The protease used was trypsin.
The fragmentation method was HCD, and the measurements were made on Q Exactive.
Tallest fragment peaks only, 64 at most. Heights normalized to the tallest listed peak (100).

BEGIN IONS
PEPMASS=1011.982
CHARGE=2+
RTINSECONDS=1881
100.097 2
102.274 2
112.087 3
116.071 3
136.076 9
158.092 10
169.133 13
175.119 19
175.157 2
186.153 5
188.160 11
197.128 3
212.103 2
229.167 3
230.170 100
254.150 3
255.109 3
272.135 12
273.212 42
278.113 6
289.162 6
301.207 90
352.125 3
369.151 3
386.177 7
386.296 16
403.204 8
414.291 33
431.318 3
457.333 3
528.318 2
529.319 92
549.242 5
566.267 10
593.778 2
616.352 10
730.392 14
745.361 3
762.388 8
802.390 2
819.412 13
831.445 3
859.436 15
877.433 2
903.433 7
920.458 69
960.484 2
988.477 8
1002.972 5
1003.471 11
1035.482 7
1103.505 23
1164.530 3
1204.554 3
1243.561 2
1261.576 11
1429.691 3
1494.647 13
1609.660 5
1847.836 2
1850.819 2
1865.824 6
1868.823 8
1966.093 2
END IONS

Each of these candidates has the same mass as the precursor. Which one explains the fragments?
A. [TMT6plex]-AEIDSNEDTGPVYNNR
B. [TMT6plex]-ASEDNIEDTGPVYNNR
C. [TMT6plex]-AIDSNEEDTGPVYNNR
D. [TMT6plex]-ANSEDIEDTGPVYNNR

C

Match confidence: 99%
Peak assignments: intact tag at 230.170, b3 at 529.319, b1 at 301.207, y8 at 920.458, a1 at 273.212, b2 at 414.291, b8 at 1103.505, y1 at 175.119, a2 at 386.296, b6 at 859.436, b5 at 730.392, y7 at 819.412, y13 at 1494.647, int PV-CO at 169.133, y2-NH3 at 272.135, parent-NH3 2+ at 1003.471, b10 at 1261.576, b4 at 616.352, y4 at 566.267, y1-NH3 at 158.092, Y immonium at 136.076, b7 at 988.477, y3 at 403.204, y6 at 762.388, y8-NH3 at 903.433, y3-NH3 at 386.177, y9 at 1035.482, int YN at 278.113, y2 at 289.162, y14 at 1609.660, parent-H2O 2+ at 1002.972, y4-NH3 at 549.242, R-NH3 immonium at 112.087, a6 at 831.445, b9 at 1204.554, y6-NH3 at 745.361, int GPV at 254.150, int PV at 197.128, y10 at 1164.530, a7 at 960.484, b10-H2O at 1243.561, y7-NH3 at 802.390